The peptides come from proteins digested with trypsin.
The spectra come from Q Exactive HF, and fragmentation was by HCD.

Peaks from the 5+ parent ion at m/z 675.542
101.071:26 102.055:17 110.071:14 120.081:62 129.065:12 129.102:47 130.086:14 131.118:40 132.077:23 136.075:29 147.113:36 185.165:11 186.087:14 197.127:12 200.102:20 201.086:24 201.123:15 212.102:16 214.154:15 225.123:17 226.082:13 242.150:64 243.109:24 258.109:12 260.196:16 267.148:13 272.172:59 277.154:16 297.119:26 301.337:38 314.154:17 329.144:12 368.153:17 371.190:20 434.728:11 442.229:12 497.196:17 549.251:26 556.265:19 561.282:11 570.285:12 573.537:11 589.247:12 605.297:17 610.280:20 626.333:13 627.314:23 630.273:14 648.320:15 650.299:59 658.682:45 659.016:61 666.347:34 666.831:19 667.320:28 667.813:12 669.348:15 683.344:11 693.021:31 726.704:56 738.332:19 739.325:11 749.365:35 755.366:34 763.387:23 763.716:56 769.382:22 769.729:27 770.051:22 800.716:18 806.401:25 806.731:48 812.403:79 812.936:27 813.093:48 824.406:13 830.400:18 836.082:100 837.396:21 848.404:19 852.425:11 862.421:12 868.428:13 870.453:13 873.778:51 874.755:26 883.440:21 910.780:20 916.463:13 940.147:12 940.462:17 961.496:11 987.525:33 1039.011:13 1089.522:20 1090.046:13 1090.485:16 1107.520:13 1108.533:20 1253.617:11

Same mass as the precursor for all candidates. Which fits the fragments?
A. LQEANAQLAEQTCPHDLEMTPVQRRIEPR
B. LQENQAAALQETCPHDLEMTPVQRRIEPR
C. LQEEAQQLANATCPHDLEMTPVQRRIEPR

Option: A; peptide: LQEANAQLAEQTCPHDLEMTPVQRRIEPR.

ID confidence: near certain, 99%
Matched peaks: 101.071: imm Q; 102.055: imm E; 110.071: imm H; 214.154: a2; 225.123: b2-NH3; 242.150: b2; 272.172: y2; 329.144: internal QEA; 371.190: b3; 442.229: b4; 556.265: b5; 610.280: b6-NH3; 626.333: y15 3+; 627.314: b6; 658.682: y16 3+; 659.016: y16 3+ M+1; 693.021: y17 3+; 726.704: y18 3+; 738.332: b7-NH3; 755.366: b7; 769.382: y19 3+; 812.403: y20 3+; 836.082: y21 3+; 870.453: y14 2+; 873.778: y22 3+; 916.463: y23 3+; 940.147: y24 3+; 987.525: y16 2+; 1039.011: y17 2+; 1253.617: y21 2+